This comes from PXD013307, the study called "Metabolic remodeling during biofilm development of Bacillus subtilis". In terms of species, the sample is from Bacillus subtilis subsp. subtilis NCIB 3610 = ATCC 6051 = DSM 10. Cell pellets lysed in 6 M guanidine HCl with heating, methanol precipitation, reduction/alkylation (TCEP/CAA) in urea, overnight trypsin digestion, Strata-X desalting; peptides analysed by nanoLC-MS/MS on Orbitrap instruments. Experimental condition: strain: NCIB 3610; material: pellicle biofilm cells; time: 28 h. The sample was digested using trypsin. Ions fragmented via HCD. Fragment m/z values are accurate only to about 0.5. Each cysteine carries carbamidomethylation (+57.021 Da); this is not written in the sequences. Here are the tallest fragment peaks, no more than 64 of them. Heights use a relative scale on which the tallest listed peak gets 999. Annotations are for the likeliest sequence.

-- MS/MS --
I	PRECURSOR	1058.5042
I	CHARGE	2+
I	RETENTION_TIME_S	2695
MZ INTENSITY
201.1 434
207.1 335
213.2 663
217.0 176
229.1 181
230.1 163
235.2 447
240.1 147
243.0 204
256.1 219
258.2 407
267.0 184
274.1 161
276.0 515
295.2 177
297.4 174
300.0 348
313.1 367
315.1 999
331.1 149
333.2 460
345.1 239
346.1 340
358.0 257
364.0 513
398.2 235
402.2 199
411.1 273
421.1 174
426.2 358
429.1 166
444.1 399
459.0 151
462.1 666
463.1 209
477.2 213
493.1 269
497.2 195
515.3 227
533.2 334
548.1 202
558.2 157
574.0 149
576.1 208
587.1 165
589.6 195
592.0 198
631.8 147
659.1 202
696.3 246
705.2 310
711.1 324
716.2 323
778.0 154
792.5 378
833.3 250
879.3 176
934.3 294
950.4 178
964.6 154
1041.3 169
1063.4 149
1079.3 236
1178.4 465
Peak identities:
m/z 213.2: b2
m/z 276.0: y3
m/z 300.0: b3
m/z 333.2: y4
m/z 411.1: b4-18
m/z 429.1: b4
m/z 462.1: y5
m/z 463.1: y5 M+1
m/z 533.2: y6
m/z 548.1: a5
m/z 558.2: b5-18
m/z 576.1: b5
m/z 696.3: y7
m/z 705.2: b6
m/z 792.5: b13^2
m/z 833.3: b7
m/z 934.3: b8
m/z 1063.4: b9
m/z 1178.4: b10
Candidate sequences:
* VLSEFEKTEDLEYAEGSGI - 99%
Modifications: none | Chemical formula: C93H142N20O36 | Monoisotopic mass: 2114.9896 Da | Mass error: +2.0 ppm | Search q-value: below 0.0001 | Species: Bacillus subtilis | Observed mass: 2114.994 Da | Order not fixed by the main ion series: V1-L2, L11-E12, S17-I19